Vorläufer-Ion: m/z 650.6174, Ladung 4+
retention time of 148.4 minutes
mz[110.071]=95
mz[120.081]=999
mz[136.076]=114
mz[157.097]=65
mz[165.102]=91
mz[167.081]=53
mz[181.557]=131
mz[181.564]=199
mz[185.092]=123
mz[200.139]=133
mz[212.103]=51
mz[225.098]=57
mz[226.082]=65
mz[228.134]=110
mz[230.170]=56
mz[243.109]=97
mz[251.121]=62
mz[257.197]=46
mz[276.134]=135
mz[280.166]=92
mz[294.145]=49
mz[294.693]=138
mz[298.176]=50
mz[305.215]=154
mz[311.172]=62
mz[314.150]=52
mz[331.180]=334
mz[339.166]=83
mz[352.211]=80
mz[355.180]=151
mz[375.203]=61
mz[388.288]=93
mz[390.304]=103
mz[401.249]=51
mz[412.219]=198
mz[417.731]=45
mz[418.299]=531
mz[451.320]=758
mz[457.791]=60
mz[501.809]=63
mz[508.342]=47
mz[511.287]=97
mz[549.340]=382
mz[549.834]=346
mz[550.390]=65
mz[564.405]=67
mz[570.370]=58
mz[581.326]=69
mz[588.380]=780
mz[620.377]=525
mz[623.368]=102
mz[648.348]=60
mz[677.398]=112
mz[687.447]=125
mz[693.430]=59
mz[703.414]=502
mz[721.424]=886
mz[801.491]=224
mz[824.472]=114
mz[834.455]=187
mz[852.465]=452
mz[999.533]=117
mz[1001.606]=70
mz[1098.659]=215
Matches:
* (+304.21)-LMATMFQNLFPSINVHK(+304.21): secure, 99%
PTMs: a TMTpro tag on the N-terminus and a TMTpro tag on K17
Molecular formula: C107[13C]14H193N25[15N]4O29S2
Monoisotopic mass: 2598.4312 Da
Precursor error: +3.6 ppm
Share of listed intensity explained: 81%
Protein match: Suppressor of SWI4 1 homolog (PPAN, Q9NQ55)
Position in protein: 155-171
Taxon: Homo sapiens
Neutral mass: 2598.440 Da
Matched peaks:
ion	m/z
H immonium	110.071
F immonium	120.081
int PS-CO	157.097
int PS-H2O	167.081
int PS	185.092
int NL-CO	200.139
int NL	228.134
int QN	243.109
int FQ	276.134
int PSI-H2O	280.166
y2²⁺	294.693
int PSI	298.176
intact tag	305.215
int NLF	375.203
a1	390.304
y4²⁺	401.249
int PSIN	412.219
b1	418.299
y1	451.320
y5²⁺	457.791
int PSINV	511.287
b2	549.340
y7²⁺	549.834
y2-H2O	570.370
y2	588.380
b3	620.377
y8²⁺	623.368
int PSINVH	648.348
y3	687.447
a4	693.430
b4-H2O	703.414
b4	721.424
y4	801.491
a5	824.472
b5-H2O	834.455
b5	852.465
b6	999.533
y6	1001.606
y7	1098.659

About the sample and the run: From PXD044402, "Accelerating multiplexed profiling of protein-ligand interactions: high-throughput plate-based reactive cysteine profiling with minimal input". The specimen is from Homo sapiens. Sample conditions: strain: HEK293T; material: cell lysate; extract: DBIA-labelled cysteine peptides, streptavidin enrichment. Cleavage enzyme: trypsin. Instrument used: Orbitrap Eclipse. Fragmentation used: HCD.